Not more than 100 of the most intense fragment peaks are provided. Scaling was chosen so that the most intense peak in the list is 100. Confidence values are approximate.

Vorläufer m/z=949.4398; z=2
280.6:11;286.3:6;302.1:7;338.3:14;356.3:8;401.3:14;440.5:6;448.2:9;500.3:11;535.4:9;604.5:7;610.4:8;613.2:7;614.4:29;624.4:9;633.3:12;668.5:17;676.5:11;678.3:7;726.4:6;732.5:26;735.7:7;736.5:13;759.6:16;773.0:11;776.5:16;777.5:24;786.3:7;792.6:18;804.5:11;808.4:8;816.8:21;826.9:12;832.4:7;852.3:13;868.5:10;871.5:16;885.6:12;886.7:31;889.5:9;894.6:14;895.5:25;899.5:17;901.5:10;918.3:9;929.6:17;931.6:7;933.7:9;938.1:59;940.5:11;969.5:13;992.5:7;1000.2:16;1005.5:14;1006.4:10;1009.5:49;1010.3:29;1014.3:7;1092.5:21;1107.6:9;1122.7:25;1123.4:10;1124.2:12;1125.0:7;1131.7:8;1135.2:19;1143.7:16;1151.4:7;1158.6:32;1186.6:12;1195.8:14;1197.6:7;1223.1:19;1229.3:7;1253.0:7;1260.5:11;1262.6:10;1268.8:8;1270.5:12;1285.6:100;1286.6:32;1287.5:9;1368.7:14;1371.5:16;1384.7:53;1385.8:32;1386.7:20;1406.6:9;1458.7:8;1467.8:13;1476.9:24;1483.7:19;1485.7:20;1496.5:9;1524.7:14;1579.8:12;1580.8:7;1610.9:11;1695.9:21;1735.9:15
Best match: IDGEVVYLDSMDELDGK
Match confidence: 99%
Monoisotopic mass: 1896.8663 Da | Share of listed intensity explained: 28% | Backbone bonds with an ion: 9 of 16
Assignments:
m/z 676.5: y6
m/z 894.6: y8
m/z 1009.5: y9
m/z 1122.7: y10
m/z 1285.6: y11
m/z 1384.7: y12
m/z 1483.7: y13
m/z 286.3: b3
m/z 613.2: b6
m/z 776.5: b7
m/z 889.5: b8
m/z 1579.8: b14
m/z 302.1: y3-NH3
m/z 992.5: y9-NH3
m/z 871.5: b8-H2O
m/z 940.5: precursor-H2O^2
m/z 1286.6: y11+i
m/z 1385.8: y12+i
m/z 1580.8: b14+i

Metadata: The study's record names Bathymodiolus thermophilus and Bathymodiolus azoricus. Enzyme used for proteolysis: trypsin. Fragment tolerance: 0.5 m/z.